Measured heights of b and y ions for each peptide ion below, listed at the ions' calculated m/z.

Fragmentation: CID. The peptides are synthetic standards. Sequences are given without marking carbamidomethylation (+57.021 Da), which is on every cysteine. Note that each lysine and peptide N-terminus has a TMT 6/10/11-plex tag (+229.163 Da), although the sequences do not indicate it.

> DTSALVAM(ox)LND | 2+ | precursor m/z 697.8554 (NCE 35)
248.088=0.05 = y2
345.197=0.02 = b1
361.172=0.08 = y3
446.245=0.09 = b2
508.207=0.15 = y4
533.277=0.05 = b3
579.244=0.52 = y5
604.314=0.12 = b4
678.313=0.19 = y6
717.398=0.24 = b5
791.397=0.09 = y7
816.466=1.00 = b6
862.434=0.04 = y8
887.504=0.29 = b7
1034.539=0.20 = b8
1050.514=0.03 = y10
1147.623=0.11 = b9

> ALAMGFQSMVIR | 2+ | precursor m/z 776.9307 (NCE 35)
288.203=0.03 = y2
301.207=0.58 = b1
387.271=0.06 = y3
414.291=0.71 = b2
485.328=0.82 = b3
518.312=0.57 = y4
534.770=0.01 = y9^2
570.289=0.01 = y10^2
605.344=0.18 = y5
616.369=0.65 = b4
626.831=0.04 = y11^2
673.390=0.35 = b5
733.403=0.25 = y6
820.459=0.31 = b6
880.471=0.19 = y7
937.492=0.94 = y8
948.517=0.23 = b7
1035.549=0.31 = b8
1068.533=0.79 = y9
1139.570=1.00 = y10
1166.590=0.19 = b9
1252.654=0.67 = y11
1265.658=0.36 = b10
1378.742=0.36 = b11

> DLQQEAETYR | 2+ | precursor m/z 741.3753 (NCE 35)
338.182=0.06 = y2
345.197=0.63 = b1
439.230=0.61 = y3
458.281=0.32 = b2
568.273=0.11 = y4
569.280=0.03 = y9^2
586.340=0.57 = b3
639.310=0.91 = y5
714.398=0.39 = b4
768.352=0.17 = y6
843.441=1.00 = b5
896.411=0.30 = y7
914.478=0.40 = b6
1024.469=0.29 = y8
1043.521=0.86 = b7
1137.553=0.65 = y9
1144.568=0.29 = b8
1307.632=0.15 = b9

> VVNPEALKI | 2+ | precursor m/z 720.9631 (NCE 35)
329.239=0.44 = b1
428.307=0.38 = b2
450.292=0.04 = y6^2
489.360=0.22 = y2
507.313=0.08 = y7^2
542.350=0.67 = b3
602.444=0.14 = y3
639.403=0.03 = b4
655.416=1.00 = b8^2
673.481=0.30 = y4
768.445=0.27 = b5
802.524=0.07 = y5
839.482=0.14 = b6
899.576=0.85 = y6
952.567=0.14 = b7
1013.619=0.50 = y7
1112.688=0.53 = y8

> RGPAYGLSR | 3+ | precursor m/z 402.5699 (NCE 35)
131.579=0.01 = y2^2
175.119=0.10 = y1
193.639=0.06 = b1^2
222.150=0.06 = b2^2
262.151=0.19 = y2
270.676=0.02 = b3^2
298.164=0.04 = y5^2
306.195=1.00 = b4^2
333.682=0.03 = y6^2
375.235=0.09 = y3
382.208=0.04 = y7^2
386.271=0.09 = b1
387.727=0.13 = b5^2
410.719=0.01 = y8^2
416.237=0.16 = b6^2
432.257=0.46 = y4
443.293=0.01 = b2
472.779=0.27 = b7^2
516.295=0.40 = b8^2
540.346=0.04 = b3
595.320=0.33 = y5
611.383=0.02 = b4
666.357=0.04 = y6
763.410=0.06 = y7
820.431=0.03 = y8
831.467=0.02 = b6